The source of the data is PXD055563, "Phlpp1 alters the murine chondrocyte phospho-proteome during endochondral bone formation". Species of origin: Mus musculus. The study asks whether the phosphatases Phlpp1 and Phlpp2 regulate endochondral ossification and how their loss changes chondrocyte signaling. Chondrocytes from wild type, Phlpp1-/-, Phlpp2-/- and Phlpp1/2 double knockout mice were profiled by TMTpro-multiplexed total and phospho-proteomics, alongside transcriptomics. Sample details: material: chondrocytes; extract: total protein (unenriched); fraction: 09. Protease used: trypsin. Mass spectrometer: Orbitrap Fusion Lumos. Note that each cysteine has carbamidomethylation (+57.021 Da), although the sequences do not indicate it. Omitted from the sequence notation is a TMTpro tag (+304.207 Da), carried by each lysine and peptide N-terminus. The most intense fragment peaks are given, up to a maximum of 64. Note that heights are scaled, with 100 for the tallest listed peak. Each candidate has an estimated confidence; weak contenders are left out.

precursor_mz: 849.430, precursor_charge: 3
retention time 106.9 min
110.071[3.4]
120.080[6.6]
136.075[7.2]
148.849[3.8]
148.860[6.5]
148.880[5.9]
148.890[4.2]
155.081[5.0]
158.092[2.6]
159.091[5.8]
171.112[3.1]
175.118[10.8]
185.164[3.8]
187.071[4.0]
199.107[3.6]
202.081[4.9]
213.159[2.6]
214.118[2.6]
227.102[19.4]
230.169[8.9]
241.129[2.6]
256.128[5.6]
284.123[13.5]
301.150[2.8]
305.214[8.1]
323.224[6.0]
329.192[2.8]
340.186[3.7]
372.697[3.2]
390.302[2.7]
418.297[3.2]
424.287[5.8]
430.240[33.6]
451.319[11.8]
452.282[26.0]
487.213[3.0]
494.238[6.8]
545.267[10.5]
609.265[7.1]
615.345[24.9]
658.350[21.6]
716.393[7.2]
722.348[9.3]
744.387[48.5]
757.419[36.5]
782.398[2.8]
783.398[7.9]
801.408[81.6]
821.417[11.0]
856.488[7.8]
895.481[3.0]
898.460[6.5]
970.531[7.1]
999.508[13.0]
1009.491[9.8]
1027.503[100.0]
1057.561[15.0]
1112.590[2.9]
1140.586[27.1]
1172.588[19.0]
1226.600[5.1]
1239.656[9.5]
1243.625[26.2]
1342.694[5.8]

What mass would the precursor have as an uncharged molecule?
Mass (neutral) 2545.268 Da, computed as (m/z − 1.00728) × 3.

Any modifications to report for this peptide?
Reportable modification: yes; oxidation on M19.

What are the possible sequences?
#1 FYEGPELVADSNVVLDTAM[+15.9949]R (confidence 0.99)

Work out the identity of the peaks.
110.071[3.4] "unassigned"
120.080[6.6] "imm. F"
136.075[7.2] "imm. Y"
148.849[3.8] "unassigned"
148.860[6.5] "unassigned"
148.880[5.9] "unassigned"
148.890[4.2] "unassigned"
155.081[5.0] "internal GP"
158.092[2.6] "y1-NH3"
159.091[5.8] "unassigned"
171.112[3.1] "internal VA"
175.118[10.8] "y1"
185.164[3.8] "internal LV-CO"
187.071[4.0] "internal EG"
199.107[3.6] "internal PE-CO"
202.081[4.9] "internal SN"
213.159[2.6] "internal LV"
214.118[2.6] "internal NV"
227.102[19.4] "internal PE"
230.169[8.9] "unassigned"
241.129[2.6] "unassigned"
256.128[5.6] "unassigned"
284.123[13.5] "internal EGP"
301.150[2.8] "internal SNV"
305.214[8.1] "intact tag"
323.224[6.0] "unassigned"
329.192[2.8] "y3-CH4SO"
340.186[3.7] "internal PEL"
372.697[3.2] "unassigned"
390.302[2.7] "unassigned"
418.297[3.2] "unassigned"
424.287[5.8] "a1"
430.240[33.6] "y4-CH4SO"
451.319[11.8] "unassigned"
452.282[26.0] "b1"
487.213[3.0] "unassigned"
494.238[6.8] "y4"
545.267[10.5] "y5-CH4SO"
609.265[7.1] "y5"
615.345[24.9] "b2"
658.350[21.6] "y6-CH4SO"
716.393[7.2] "a3"
722.348[9.3] "y6"
744.387[48.5] "b3"
757.419[36.5] "y7-CH4SO"
782.398[2.8] "unassigned"
783.398[7.9] "b4-H2O"
801.408[81.6] "b4"
821.417[11.0] "y7"
856.488[7.8] "y8-CH4SO"
895.481[3.0] "unassigned"
898.460[6.5] "b5"
970.531[7.1] "y9-CH4SO"
999.508[13.0] "a6"
1009.491[9.8] "b6-H2O"
1027.503[100.0] "b6"
1057.561[15.0] "y10-CH4SO"
1112.590[2.9] "a7"
1140.586[27.1] "b7"
1172.588[19.0] "y11-CH4SO"
1226.600[5.1] "unassigned"
1239.656[9.5] "b8"
1243.625[26.2] "y12-CH4SO"
1342.694[5.8] "y13-CH4SO"